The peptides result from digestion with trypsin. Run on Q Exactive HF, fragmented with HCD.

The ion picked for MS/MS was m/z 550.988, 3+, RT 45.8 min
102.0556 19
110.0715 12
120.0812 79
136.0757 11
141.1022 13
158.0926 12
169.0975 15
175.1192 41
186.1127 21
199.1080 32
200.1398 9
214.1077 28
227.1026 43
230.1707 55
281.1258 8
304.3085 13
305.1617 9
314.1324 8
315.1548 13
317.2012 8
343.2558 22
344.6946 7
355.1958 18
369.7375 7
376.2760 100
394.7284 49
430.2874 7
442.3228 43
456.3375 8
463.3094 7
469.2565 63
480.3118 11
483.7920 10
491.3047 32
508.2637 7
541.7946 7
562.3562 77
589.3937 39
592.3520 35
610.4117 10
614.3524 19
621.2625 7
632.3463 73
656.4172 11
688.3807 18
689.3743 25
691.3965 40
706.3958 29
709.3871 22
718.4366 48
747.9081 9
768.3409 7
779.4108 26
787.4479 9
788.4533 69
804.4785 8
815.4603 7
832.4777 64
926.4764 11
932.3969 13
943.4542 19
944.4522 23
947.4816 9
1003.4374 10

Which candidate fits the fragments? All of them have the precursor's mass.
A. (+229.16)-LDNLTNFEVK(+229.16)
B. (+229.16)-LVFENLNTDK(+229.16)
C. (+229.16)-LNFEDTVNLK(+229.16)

It is B, (+229.16)-LVFENLNTDK(+229.16). Matched b and y fragment ions: 2 for A, 9 for B and 2 for C.

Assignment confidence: 99%
Assigned peaks: 102.0556 -> Imm-E, 120.0812 -> Imm-F, 230.1707 -> whole tag, 343.2558 -> b1, 344.6946 -> y4-H2O++, 376.2760 -> y1, 442.3228 -> b2, 491.3047 -> y2, 589.3937 -> b3, 592.3520 -> y3, 688.3807 -> y4-H2O, 689.3743 -> y4-NH3, 706.3958 -> y4, 718.4366 -> b4, 815.4603 -> b5-NH3, 832.4777 -> b5